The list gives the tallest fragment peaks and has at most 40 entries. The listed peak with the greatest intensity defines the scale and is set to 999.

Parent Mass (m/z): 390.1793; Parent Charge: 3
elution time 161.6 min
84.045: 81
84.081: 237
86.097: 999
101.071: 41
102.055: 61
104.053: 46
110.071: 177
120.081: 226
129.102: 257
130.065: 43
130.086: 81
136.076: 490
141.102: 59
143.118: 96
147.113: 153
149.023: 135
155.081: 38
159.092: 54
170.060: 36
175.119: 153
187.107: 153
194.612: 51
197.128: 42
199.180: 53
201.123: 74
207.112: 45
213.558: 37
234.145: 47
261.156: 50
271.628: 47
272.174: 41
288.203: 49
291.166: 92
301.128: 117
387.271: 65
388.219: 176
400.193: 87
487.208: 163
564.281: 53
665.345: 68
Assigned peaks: 147.11 [y1+], 234.15 [y2+], 291.17 [y3+], 388.22 [y4+], 194.61 [y4++], 301.13 [b2+], 487.21 [b3+], 129.10 [y1-H2O+], 130.09 [y1-NH3+], 84.08 [immonium K-NH3], 104.05 [immonium M], 110.07 [immonium H], 136.08 [immonium Y], 159.09 [immonium W]
Rank 1: YHWMYPGSK
Probability: 0.99
Calculated mass: 1167.5172 Da | Precursor error: -0.9 ppm | Bond coverage: 6 of 8 | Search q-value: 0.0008 | Neutral mass: 1167.516 Da | Residues the ladder does not order: Y1-H2, M4-Y5

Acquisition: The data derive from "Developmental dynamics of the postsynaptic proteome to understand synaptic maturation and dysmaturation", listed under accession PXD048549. The study's record names Callithrix jacchus and Mus musculus. Conditions of this sample: health: normal; time: adult; extract: postsynaptic density fraction. The enzyme used for digestion was trypsin. The fragmentation method was HCD, and the measurements were made on Q Exactive HF-X.